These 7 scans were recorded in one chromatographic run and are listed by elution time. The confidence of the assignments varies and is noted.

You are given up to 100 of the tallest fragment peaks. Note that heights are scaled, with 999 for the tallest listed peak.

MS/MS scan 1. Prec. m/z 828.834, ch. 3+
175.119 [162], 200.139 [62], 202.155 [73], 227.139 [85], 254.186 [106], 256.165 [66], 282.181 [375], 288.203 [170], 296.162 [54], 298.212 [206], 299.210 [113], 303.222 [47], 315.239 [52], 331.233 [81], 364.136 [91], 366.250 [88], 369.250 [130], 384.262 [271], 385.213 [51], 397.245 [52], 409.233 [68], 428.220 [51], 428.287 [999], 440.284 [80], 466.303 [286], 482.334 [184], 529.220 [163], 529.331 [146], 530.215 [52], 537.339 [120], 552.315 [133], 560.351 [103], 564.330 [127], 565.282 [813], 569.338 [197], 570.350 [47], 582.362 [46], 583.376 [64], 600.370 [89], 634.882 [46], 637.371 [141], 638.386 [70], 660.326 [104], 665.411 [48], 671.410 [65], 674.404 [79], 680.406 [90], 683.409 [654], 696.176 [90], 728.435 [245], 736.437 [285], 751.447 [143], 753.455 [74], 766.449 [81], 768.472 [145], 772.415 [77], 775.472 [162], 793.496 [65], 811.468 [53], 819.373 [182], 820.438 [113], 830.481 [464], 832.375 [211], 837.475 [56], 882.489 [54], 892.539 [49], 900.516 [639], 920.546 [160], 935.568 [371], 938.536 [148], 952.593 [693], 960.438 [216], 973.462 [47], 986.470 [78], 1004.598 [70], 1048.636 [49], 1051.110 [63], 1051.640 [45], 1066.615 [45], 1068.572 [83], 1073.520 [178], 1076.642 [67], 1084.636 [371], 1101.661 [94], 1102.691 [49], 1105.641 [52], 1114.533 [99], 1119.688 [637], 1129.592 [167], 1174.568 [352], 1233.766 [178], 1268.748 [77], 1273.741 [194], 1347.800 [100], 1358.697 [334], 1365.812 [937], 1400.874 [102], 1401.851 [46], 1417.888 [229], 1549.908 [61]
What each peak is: y1 +R (175.119); y2 +I (288.203); y13^2+ (665.411); y14 +A (1400.874); y15^2+ +A (736.437); y18^2+ +KAL (892.539)
Call: MAGRLLGKALAAVSLSLALASVTIR isolated at M+2
Reliability: 25%
Other candidates: none in contention

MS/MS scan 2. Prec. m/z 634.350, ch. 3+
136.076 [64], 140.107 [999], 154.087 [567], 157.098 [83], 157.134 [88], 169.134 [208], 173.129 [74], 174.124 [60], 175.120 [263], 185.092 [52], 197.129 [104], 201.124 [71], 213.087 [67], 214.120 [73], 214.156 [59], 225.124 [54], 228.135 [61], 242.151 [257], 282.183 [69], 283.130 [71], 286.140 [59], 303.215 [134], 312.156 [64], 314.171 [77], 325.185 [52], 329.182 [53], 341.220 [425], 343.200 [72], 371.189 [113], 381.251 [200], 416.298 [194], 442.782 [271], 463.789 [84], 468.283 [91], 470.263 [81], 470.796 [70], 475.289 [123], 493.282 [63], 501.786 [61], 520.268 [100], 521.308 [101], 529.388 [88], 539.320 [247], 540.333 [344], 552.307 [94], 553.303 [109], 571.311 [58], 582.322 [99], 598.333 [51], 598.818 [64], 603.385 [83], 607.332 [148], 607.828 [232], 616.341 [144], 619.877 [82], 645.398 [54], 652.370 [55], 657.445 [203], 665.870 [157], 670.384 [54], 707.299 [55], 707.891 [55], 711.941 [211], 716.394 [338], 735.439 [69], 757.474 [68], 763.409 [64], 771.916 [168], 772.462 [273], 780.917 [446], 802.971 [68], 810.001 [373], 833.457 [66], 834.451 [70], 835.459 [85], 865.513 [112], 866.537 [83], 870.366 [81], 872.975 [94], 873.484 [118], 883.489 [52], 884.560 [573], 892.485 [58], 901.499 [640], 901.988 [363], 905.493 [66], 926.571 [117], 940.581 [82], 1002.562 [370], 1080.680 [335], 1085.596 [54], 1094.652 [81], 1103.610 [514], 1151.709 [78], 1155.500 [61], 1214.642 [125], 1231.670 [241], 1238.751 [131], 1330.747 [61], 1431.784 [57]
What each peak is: y1 +R (175.120); y2 +K (303.215); y3 +L (416.298); y4 +I (529.388); y5 +Q (657.445); y6 +D (772.462); y7 +E (901.499); y8 +T (1002.562); y8^2+ (501.786); y9 +T (1103.610); y9^2+ (552.307); y10 +Q (1231.670); y10^2+ (616.341); y11 +V (1330.747); y11^2+ (665.870); y12 +T (1431.784); y12^2+ (716.394); y13^2+ +E (780.917); y14^2+ +K[Propionyl] (872.975); y14^3+ (582.322); b2 +VG (157.098); b3 +K[Propionyl] (341.220); b4 +E (470.263); b5 +T (571.311); b6 +V (670.384); y7-H2O (883.489); y9-H2O (1085.596); y10-NH3 (1214.642); y10-H2O^2+ (607.332); y10-NH3^2+ (607.828); y12-NH3^2+ (707.891); y13-H2O^2+ (771.916); y15-H2O^2+ (892.485); b5-H2O (553.303); b6-H2O (652.370); int TV-CO (173.129); int TV (201.124); int GK[Propionyl]-CO (214.156); int VQ (228.135); int GK[Propionyl] (242.151); int K[Propionyl]E (314.171); int TVQ (329.182); y14^2+ isotope (873.484)
Call: VGK[Propionyl]ETVQTTEDQILKR
Reliability: 90%
Other candidates: none in contention
Modifications: propionylation on K3
Explained intensity: 46%
Protein: Vinculin (VCL, P18206)
Stretches of unproven order: V1-G2

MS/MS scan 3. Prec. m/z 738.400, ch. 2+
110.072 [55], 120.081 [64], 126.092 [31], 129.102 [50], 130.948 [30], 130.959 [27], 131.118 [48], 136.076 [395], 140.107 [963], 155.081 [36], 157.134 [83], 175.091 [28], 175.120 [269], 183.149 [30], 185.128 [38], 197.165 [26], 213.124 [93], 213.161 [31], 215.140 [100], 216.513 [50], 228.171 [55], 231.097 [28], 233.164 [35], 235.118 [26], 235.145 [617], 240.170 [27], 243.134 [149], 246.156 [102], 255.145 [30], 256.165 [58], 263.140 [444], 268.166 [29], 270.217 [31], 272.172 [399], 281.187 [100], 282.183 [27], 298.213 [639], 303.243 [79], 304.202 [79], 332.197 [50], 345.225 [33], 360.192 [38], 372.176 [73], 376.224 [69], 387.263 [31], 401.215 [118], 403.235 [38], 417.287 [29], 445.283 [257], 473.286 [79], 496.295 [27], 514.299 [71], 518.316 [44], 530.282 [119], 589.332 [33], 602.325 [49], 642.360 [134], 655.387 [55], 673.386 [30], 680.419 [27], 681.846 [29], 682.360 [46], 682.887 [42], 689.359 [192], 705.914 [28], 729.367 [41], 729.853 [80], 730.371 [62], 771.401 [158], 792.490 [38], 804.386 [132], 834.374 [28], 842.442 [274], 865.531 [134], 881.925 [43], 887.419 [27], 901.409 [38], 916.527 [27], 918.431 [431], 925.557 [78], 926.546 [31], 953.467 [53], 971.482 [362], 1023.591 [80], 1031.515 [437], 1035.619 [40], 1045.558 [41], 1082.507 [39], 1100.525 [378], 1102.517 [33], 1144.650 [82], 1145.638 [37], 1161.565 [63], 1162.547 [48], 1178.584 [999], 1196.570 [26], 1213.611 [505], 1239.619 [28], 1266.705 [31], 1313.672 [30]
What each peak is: y1 +R (175.120); y2 +A (246.156); y3 +V (345.225); y4 +Q (473.286); y5 +E (602.325); y6 +S (689.359); y7 +D (804.386); y8 +N (918.431); y9 +L (1031.515); y10 +F (1178.584); b2 +LK[Propionyl] (298.213); b3 +F (445.283); y8-NH3 (901.409); y10-NH3 (1161.565); b2-NH3 (281.187); b5-NH3 (655.387); b10-NH3 (1213.611); a2 (270.217); a3 (417.287); imm F (120.081)
Call: LK[Propionyl]FLNDSEQVAR
Reliability: 90%
Other candidates: none in contention
Modifications: propionylation on K2
Explained intensity: 37%
Protein: Transmembrane and ubiquitin-like domain-containing protein 1 (TMUB1, Q9BVT8)
Stretches of unproven order: L1-K2

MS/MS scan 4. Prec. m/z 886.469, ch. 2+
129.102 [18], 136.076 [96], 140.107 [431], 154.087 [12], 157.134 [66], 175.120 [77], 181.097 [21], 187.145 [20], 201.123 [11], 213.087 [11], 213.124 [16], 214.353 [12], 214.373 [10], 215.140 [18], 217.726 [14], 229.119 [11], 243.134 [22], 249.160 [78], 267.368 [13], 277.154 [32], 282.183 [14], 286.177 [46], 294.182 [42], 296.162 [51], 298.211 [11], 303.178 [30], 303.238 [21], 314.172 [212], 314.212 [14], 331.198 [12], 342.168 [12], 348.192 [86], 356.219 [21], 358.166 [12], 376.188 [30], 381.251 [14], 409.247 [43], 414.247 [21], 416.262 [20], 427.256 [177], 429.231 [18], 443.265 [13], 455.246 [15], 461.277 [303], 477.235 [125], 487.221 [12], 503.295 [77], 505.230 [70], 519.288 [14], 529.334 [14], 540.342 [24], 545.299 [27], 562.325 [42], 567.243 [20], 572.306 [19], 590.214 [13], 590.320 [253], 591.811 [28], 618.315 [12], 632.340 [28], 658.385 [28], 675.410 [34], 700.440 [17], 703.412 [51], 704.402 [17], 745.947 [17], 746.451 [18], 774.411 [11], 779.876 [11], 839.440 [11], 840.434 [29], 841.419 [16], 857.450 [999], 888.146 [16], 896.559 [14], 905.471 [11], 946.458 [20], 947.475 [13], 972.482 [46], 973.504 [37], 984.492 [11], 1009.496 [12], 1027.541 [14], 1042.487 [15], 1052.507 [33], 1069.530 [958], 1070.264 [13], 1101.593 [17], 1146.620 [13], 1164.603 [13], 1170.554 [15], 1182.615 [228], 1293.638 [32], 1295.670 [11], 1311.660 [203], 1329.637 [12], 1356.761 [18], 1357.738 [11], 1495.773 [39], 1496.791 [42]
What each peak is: y1 +R (175.120); y2 +Q (303.178); y3 +I (416.262); y4 +S (503.295); y5 +E (632.340); y7 +PQ (857.450); y7^2+ (429.231); y8 +D (972.482); y9 +P (1069.530); y10 +L (1182.615); y10^2+ (591.811); y11 +E (1311.660); y12 +K[Propionyl] (1495.773); b2 +LY (277.154); b3 +K[Propionyl] (461.277); b4 +E (590.320); b5 +L (703.412); y7-H2O (839.440); y9-NH3 (1052.507); y10-H2O (1164.603); y11-H2O (1293.638); b3-H2O (443.265); b4-H2O (572.306); a2 (249.160); a4 (562.325); a5 (675.410); int SI (201.123); int PD (213.087); int EL-CO (215.140); int EL (243.134); int K[Propionyl]E-CO (286.177); int K[Propionyl]E-H2O (296.162); int K[Propionyl]E (314.172); int YK[Propionyl] (348.192); int K[Propionyl]EL-H2O (409.247); int K[Propionyl]EL (427.256); int YK[Propionyl]E (477.235); int PDPQE (567.243); imm Y (136.076)
Call: LYK[Propionyl]ELPDPQESIQR
Reliability: 90%
Other candidates: none in contention
Modifications: propionylation on K3
Explained intensity: 75%
Protein: Serotransferrin (TF, Q29443)
Stretches of unproven order: L1-Y2, P8-Q9

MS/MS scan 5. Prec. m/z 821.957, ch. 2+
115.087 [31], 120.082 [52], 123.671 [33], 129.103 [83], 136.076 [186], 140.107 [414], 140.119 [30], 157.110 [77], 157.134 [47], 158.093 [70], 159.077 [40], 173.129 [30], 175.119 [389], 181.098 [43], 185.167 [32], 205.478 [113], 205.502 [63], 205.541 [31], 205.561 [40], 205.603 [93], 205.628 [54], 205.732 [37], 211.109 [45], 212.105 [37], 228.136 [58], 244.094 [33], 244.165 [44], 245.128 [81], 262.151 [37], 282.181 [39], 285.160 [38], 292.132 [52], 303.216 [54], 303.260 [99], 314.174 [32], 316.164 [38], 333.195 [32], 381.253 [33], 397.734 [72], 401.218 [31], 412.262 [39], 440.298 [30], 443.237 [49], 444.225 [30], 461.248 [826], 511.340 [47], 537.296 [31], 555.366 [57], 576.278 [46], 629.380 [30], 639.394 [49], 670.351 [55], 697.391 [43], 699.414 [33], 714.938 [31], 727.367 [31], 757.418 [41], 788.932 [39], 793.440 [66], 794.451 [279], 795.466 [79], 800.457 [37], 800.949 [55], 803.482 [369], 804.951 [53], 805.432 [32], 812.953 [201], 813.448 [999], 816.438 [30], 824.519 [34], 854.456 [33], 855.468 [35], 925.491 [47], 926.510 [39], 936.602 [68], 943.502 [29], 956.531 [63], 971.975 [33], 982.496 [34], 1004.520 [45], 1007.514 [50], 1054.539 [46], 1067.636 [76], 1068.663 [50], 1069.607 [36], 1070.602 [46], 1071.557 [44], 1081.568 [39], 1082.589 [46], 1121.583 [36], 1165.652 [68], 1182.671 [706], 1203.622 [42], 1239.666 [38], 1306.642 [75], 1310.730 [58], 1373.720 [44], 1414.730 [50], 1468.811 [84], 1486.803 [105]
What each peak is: y1 +R (175.119); y2 +S (262.151); y3 +A (333.195); y4 +Q (461.248); y5 +D (576.278); y8 +K[Propionyl]LM (1004.520); y10 +AQ (1203.622); y12 +GL (1373.720); y13 +L (1486.803); b4 (440.298); b5 +A (511.340); b6 +Q (639.394); b7^2+ +K[Propionyl] (412.262); b8 +L (936.602); b9 +M (1067.636); b10 +D (1182.671); b11 +Q (1310.730); b13 +AS (1468.811); y1-H2O (157.110); y1-NH3 (158.093); y2-NH3 (245.128); y3-NH3 (316.164); y4-H2O (443.237); y4-NH3 (444.225); b10-NH3 (1165.652); p-H2O^2+ (812.953); p-NH3^2+ (813.448); int AS (159.077); int DQ (244.094)
Call: RLGLAQK[Propionyl]LMDQASR
Reliability: 90%
Other candidates: none in contention
Modifications: propionylation on K7
Explained intensity: 50%
Stretches of unproven order: G3-L4

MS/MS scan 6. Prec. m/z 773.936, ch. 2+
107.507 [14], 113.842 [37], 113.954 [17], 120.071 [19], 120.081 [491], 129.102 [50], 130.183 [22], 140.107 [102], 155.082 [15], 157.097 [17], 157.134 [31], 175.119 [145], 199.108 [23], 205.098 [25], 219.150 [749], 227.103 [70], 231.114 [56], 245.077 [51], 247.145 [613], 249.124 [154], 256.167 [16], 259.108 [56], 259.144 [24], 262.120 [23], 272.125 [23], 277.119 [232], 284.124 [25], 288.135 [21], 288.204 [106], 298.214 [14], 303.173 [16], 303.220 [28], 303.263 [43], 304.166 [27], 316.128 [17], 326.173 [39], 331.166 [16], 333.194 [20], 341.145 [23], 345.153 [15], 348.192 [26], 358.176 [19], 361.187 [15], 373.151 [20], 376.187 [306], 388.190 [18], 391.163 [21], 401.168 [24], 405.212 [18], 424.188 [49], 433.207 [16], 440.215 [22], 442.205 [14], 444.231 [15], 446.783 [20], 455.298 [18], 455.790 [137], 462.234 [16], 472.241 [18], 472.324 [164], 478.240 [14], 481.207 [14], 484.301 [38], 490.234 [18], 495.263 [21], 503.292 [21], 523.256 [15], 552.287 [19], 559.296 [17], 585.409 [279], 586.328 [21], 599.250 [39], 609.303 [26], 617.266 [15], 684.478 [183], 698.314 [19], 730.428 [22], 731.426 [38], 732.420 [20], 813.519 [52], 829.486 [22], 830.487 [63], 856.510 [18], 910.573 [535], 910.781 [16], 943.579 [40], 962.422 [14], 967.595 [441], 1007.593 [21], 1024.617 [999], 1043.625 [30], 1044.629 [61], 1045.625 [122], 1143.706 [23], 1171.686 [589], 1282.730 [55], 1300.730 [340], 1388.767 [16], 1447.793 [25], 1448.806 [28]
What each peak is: y1 +R (175.119); y2 +L (288.204); y3 +K[Propionyl] (472.324); y4 +L (585.409); y5 +V (684.478); y6 +E (813.519); y7 +P (910.573); y7^2+ (455.790); y8 +G (967.595); y8^2+ (484.301); y9 +G (1024.617); y10 +F (1171.686); y11 +E (1300.730); y12 +F (1447.793); b2 +VF (247.145); b3 +E (376.187); b4 +F (523.256); y3-NH3 (455.298); y7-H2O^2+ (446.783); y9-NH3 (1007.593); b3-H2O (358.176); a2 (219.150); a3 (348.192); a4 (495.263); int GP (155.082); int PE-CO (199.108); int FG (205.098); int PE (227.103); int FE-CO (249.124); int FE-H2O (259.108); int FGG (262.120); int FE (277.119); int GPE (284.124); int LK[Propionyl] (298.214); int PEV (326.173); int GGPE (341.145); int EFGG (391.163); int FEF (424.188); int FEFG (481.207); imm F (120.081); y12 isotope (1448.806)
Call: VFEFGGPEVLK[Propionyl]LR
Reliability: 90%
Other candidates: none in contention
Modifications: propionylation on K11
Explained intensity: 81%
Protein: Quinone oxidoreductase (CRYZ, Q08257)
Stretches of unproven order: none

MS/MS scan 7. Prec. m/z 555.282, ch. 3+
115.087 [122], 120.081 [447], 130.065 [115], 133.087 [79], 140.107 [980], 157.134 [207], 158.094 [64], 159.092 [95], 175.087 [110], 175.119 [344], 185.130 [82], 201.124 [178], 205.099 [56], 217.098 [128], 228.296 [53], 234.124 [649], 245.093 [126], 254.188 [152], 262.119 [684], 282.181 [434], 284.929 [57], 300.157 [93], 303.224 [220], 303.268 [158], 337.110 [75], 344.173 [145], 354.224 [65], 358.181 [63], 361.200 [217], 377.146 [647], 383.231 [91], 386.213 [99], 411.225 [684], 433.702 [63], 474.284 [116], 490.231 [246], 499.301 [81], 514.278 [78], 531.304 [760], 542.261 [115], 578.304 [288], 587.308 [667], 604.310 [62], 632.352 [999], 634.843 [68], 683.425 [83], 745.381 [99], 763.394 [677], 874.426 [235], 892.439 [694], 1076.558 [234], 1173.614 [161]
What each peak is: y1 +R (175.119); y2 +W (361.200); y3 +I (474.284); y4 +G (531.304); y5 +T (632.352); y6 +M (763.394); y7 +E (892.439); y8 +K[Propionyl] (1076.558); y9 +P (1173.614); y9^2+ (587.308); b2 +NF (262.119); b3 +D (377.146); b4 +I (490.231); y1-NH3 (158.094); y2-NH3 (344.173); y4-NH3 (514.278); y6-H2O (745.381); y7-H2O (874.426); y9-H2O^2+ (578.304); y10-H2O^2+ (634.843); b2-NH3 (245.093); a2 (234.124); int PK[Propionyl]-CO (254.188); int PK[Propionyl] (282.181); int PK[Propionyl]E (411.225); imm F (120.081); imm W (159.092)
Call: NFDIPK[Propionyl]EMTGIWR isolated at M+1
Reliability: 90%
Other candidates: none in contention
Modifications: propionylation on K6
Explained intensity: 74%
Protein: Chloride intracellular channel protein 4 (CLIC4, Q9Y696)
Stretches of unproven order: N1-F2

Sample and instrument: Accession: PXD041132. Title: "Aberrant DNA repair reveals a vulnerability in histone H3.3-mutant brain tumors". Material from Homo sapiens was analysed. Total extracts run on SDS-PAGE; histone and SNAP-H3.3 bands excised, propionylated, trypsin digested, C8 StageTip cleaned; C18 nanoLC 50-min gradient, Q Exactive HF DDA top10. Sample conditions: strain: U2OS; material: cells (histone gel bands from total extract). The digest was prepared with trypsin. The instrument in this experiment was Q Exactive HF; ions were fragmented by HCD.